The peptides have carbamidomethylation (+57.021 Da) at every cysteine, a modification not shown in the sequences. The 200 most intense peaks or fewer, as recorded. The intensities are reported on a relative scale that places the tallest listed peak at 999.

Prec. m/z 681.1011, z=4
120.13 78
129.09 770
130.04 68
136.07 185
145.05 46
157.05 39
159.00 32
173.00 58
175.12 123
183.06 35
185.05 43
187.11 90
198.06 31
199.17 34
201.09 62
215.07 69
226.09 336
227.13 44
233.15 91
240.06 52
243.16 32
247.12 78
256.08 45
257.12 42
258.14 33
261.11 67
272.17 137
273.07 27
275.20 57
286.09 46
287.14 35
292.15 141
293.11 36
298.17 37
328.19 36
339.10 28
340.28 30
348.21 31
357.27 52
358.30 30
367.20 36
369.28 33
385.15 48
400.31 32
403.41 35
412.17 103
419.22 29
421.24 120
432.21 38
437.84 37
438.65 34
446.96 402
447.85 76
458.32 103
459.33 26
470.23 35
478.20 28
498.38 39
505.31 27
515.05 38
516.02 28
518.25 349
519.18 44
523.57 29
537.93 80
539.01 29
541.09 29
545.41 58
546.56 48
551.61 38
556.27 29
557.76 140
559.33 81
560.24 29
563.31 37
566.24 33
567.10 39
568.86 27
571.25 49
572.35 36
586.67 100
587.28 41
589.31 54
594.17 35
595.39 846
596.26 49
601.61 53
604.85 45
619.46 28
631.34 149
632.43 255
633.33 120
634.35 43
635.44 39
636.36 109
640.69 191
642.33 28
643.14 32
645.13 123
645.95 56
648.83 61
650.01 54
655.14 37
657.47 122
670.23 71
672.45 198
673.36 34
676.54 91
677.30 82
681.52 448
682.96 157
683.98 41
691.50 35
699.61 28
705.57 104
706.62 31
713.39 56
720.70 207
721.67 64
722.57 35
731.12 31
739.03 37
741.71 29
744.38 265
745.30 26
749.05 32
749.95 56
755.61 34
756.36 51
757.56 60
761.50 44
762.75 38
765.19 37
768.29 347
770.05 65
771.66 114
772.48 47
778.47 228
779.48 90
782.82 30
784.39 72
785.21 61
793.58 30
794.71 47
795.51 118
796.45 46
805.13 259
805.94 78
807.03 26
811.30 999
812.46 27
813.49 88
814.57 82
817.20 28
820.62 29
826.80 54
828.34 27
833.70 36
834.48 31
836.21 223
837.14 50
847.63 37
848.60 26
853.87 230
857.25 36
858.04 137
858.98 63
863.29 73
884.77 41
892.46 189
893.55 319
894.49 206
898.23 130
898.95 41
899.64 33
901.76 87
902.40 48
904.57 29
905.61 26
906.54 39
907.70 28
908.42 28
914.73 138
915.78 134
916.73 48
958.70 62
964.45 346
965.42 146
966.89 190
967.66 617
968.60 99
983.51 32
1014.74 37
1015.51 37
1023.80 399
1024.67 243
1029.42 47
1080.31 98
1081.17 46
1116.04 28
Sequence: YKEAALLFDEVERQHPYSIWAR 99%
Theoretical neutral mass: 2720.3711 Da
Error: +1.5 ppm
Intensity explained: 26%
Source protein: Outer membrane protein assembly factor BamD (bamD, A0A147HTL9)
Neutral mass: 2720.375 Da
Order not fixed by the main ion series: Y1-K2, R13-H15, S18-I19, W20-A21
Fragment matches:
- y1, 175.12
- y3, 432.21
- y5, 632.43
- y6, 795.51
- y7, 892.46
- y7^2, 446.96
- y10^2, 657.47
- y12^2, 771.66
- y13^2, 836.21
- y13^3, 557.76
- y14^2, 893.55
- y15^2, 966.89
- y15^3, 645.13
- y16^2, 1023.80
- y18^3, 744.38
- b2, 292.15
- b3, 421.24
- b5, 563.31
- b11^2, 640.69
- b16^2, 964.45
- y6-NH3, 778.47
- b11-H2O^2, 631.34
- y17^2 or b18-H2O^2, 1080.31
- F immonium, 120.13
- Y immonium, 136.07
- y5 M+1, 633.33
- y6-NH3 M+1, 779.48
- y6 M+1, 796.45

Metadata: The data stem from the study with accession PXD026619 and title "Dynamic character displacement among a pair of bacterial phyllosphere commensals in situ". Species in the dataset: Rhizobium sp. Leaf68 and Sphingomonas sp. Leaf257. Protease used: trypsin. Instrument: Orbitrap Fusion, HCD. Expect fragment mass errors of up to 0.5 m/z.